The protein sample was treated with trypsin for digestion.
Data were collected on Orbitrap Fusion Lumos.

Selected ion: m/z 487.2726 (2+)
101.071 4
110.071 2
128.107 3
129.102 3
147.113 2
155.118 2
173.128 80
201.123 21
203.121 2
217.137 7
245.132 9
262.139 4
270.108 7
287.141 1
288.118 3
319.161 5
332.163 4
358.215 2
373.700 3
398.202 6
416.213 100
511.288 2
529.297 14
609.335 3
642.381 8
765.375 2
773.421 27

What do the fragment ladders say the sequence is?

Precursor m/z 487.2726 at 2+ works out to 972.531 Da neutral mass.

y ladder, read from the C-terminal end, beginning with water plus a proton (19.018):
y1 147.113: +128.095 = K
y2 262.139: +115.026 = D
y3 319.161: +57.022 = G
y4 416.213: +97.052 = P
y5 529.297: +113.084 = L/I
y6 642.381: +113.084 = L/I
y7 773.421: +131.040 = M
From: last y ion; to: whole peptide (MH+); difference: 200.12 = a gap that fits L/I + S, or T + V (order open)

Stepping through the b ions from the N-terminus, beginning from a proton (1.007):
b2 201.123: +200.116 = a gap that fits L/I + S, or T + V (order open)
b3 332.163: +131.040 = M

Combined: <gap 200.116>MLLPGDK. These steps give only the mass of each gap. Mass does not tell L from I, so L stands for either.

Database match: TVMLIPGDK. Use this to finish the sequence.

200.116: TV, 200.116 by calculation
Total: 972.531 Da calculated, 972.531 Da from the precursor.

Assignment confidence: confident, 99%
Peak labels:
416.213 → y4
173.128 → a2
773.421 → y7
201.123 → b2
529.297 → y5
245.132 → internal ML
642.381 → y6
270.108 → internal PGD
217.137 → internal ML-CO
398.202 → y4-H2O
319.161 → y3
332.163 → b3
262.139 → y2
129.102 → y1-H2O
511.288 → y5-H2O
147.113 → y1
358.215 → internal MLI